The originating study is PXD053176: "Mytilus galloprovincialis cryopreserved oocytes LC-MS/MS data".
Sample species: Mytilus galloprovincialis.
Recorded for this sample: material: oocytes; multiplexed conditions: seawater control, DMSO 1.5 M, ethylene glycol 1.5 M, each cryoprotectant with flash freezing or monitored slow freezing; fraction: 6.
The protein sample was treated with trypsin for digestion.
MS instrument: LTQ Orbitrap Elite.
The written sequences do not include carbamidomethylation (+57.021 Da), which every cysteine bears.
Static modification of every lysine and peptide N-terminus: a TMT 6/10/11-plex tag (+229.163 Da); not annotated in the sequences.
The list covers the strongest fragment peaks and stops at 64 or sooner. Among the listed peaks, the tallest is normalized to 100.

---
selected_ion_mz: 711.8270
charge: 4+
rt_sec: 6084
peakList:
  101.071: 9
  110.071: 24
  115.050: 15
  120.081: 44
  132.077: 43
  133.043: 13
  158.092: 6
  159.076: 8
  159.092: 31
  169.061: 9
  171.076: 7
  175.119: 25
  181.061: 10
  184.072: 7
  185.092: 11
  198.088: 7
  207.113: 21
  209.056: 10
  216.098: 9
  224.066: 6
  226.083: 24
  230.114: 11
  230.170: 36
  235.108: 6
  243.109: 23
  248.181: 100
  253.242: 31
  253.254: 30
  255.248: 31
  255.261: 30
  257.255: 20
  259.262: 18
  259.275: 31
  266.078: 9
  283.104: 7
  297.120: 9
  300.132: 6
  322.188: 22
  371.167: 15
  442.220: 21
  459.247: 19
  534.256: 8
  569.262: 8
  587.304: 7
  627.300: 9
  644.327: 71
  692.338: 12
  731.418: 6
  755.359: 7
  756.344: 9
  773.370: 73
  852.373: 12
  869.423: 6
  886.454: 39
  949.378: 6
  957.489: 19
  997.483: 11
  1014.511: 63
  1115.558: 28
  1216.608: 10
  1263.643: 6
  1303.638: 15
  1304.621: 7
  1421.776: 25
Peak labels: [(175.119, "y(1) +R"), (322.188, "y(2) +F"), (459.247, "y(3) +H"), (587.304, "y(4) +Q"), (644.327, "y(5) +G"), (773.370, "y(6) +E"), (886.454, "y(7) +L"), (957.489, "y(8) +A"), (1014.511, "y(9) +G"), (1115.558, "y(10) +T"), (1216.608, "y(11) +T"), (1303.638, "y(12) +S"), (158.092, "y(1)-NH3"), (442.220, "y(3)-NH3"), (627.300, "y(5)-NH3"), (755.359, "y(6)-H2O"), (756.344, "y(6)-NH3"), (869.423, "y(7)-NH3"), (997.483, "y(9)-NH3"), (159.076, "internal-TG"), (207.113, "internal-SF-CO"), (230.114, "internal-TGA"), (235.108, "internal-SF"), (101.071, "imm. Q"), (110.071, "imm. H"), (120.081, "imm. F"), (133.043, "imm. C(cam)"), (159.092, "imm. W"), (230.170, "cleaved tag")]
Candidates, best first:
- NQGQCGSCWSFSTTGALEGQHFR	99%
Modifications: only the fixed ones; Chemical formula: C117[13C]4H179N36[15N]O39S2; Calculated mass: 2843.2707 Da; Error: +2.9 ppm; Matched intensity: 52%; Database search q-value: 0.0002; Neutral mass: 2843.279 Da